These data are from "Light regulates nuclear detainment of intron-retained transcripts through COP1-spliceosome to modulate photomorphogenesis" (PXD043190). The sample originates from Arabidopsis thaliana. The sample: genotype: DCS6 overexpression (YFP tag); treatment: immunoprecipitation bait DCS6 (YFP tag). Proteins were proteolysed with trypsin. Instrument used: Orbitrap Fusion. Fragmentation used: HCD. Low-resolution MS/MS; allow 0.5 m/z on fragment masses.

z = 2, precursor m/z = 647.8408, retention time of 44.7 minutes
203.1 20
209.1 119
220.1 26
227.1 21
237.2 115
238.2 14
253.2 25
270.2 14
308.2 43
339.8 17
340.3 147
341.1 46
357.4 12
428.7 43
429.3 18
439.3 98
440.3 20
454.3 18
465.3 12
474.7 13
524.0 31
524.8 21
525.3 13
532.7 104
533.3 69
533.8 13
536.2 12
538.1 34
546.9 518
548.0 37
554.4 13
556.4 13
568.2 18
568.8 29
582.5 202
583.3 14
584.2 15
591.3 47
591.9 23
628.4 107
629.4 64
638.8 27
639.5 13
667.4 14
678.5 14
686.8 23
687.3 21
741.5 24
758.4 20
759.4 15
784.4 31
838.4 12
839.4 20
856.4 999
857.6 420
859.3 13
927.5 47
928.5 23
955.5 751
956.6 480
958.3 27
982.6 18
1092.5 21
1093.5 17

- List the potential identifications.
  LRENDLDVHAL
Certainty: 99%
Close rivals: n/a

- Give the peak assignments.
  203.1: y2
253.2: b2-NH3
340.3: y3
428.7: b7++
439.3: y4
440.3: y4 isotope
546.9: b9++
582.5: b10++ or y10-H2O++
591.3: y10++
628.4: b5
638.8: parent-H2O++
741.5: b6
839.4: b7-NH3
856.4: b7
857.6: b7 isotope
927.5: a8
955.5: b8
956.6: b8 isotope
1092.5: b9
1093.5: b9 isotope

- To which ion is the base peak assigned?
  m/z 856.4: b7, the first 7 residues (LRENDLD), charge 1+.

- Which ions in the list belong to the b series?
  b5, b6, b7, b8 and b9.